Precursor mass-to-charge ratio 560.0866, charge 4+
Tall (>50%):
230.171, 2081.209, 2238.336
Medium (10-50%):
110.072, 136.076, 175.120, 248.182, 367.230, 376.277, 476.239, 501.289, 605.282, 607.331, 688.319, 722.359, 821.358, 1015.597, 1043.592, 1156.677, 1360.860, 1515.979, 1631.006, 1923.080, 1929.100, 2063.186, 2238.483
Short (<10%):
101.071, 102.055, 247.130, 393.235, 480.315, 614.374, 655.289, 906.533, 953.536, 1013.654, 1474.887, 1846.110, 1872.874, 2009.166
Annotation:
  175.120 y1 +R
  1515.979 y9
  1631.006 y10 +D
  393.235 b1 +[+229.1629]-Y
  607.331 b3 +VD
  722.359 b4 +D
  101.071 immonium Q
  136.076 immonium Y
  230.171 whole tag
Leading candidate: [+229.1629]-YVDDIQK[+229.1629]GNTIK[+229.1629]R
Chance of being right: 0.90
PTMs: a TMT 6/10/11-plex tag on the N-terminus, a TMT 6/10/11-plex tag on K7 and a TMT 6/10/11-plex tag on K12 | Formula: C91[13C]12H172N23[15N]3O28 | Error: +1.1 ppm | Share of listed intensity explained: 28% | Bond coverage: 4 of 12 | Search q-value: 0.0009 | Protein: KN motif and ankyrin repeat domain-containing protein 1 (KANK1, Q14678) | Taxon: Homo sapiens | Neutral mass: 2236.317 Da | Order not shown by the fragments: V2-D3, I5-K12

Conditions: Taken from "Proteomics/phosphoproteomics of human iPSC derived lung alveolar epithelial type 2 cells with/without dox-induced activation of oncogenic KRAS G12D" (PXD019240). Sample source (organism): Homo sapiens. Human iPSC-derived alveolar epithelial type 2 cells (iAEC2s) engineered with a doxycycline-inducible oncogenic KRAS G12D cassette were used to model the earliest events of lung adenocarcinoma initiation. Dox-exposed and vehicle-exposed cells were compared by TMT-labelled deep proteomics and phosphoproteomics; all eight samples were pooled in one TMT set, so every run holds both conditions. Conditions of this sample: strain: iPSC line with NKX2-1 GFP and SFTPC tdTomato reporters; material: iPSC-derived alveolar epithelial type 2 cells; genotype: doxycycline-inducible KRAS G12D in AAVS1; extract: whole proteome; tmt mix: doxycycline vs vehicle. For digestion, trypsin was used. Spectra from Q Exactive HF-X. Fragment peaks have been charge-reduced to 1+ wherever their charge could be determined.